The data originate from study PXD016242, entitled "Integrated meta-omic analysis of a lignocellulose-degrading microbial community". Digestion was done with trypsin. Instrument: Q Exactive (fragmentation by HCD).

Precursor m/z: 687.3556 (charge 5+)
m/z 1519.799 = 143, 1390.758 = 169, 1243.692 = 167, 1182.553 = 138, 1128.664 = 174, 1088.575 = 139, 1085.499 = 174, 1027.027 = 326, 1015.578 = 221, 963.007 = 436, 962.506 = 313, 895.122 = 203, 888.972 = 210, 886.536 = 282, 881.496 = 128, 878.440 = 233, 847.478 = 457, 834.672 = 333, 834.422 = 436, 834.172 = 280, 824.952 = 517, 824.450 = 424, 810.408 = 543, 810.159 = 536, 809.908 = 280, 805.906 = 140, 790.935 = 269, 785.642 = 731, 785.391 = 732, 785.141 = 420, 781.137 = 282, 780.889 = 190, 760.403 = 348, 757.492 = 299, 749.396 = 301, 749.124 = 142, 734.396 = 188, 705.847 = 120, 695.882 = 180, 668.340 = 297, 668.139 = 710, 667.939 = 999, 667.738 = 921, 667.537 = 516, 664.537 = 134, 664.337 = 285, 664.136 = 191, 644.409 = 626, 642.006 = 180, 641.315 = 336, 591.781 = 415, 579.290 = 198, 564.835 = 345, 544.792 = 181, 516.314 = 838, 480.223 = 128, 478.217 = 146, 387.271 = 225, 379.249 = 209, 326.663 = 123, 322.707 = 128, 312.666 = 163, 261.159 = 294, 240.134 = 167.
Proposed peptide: VPVFNGHSESINVEFEKQ[+0.9840]FDLEELKEVLR (confidence 99%)
PTMs: deamidation on Q18; Monoisotopic mass: 3431.7249 Da; Matched intensity: 50%; Backbone bonds with an ion: 16 of 28; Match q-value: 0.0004; From protein: Aspartate-semialdehyde dehydrogenase (asd, A3DE16); Position in protein: 231-259; Protein's organism: Acetivibrio thermocellus; Measured neutral mass: 3431.742 Da; Order not shown by the fragments: P2-N12, V27-R29
Interpreted peaks:
mz,ion
322.707,y5++
379.249,y6++
387.271,y3
516.314,y4
564.835,y9++
641.315,b12++
642.006,y15+++
644.409,y5
667.537,y28^5
667.738,y28^5 13C
667.939,y28^5 13C2
668.139,y28^5 13C3
695.882,y11++
757.492,y6
760.403,y12++
824.450,y13++
824.952,y13++ 13C
886.536,y7
888.972,y14++
962.506,y15++
963.007,y15++ 13C
1015.578,y8
1027.027,y16++
1128.664,y9
1243.692,y10
1390.758,y11
1519.799,y12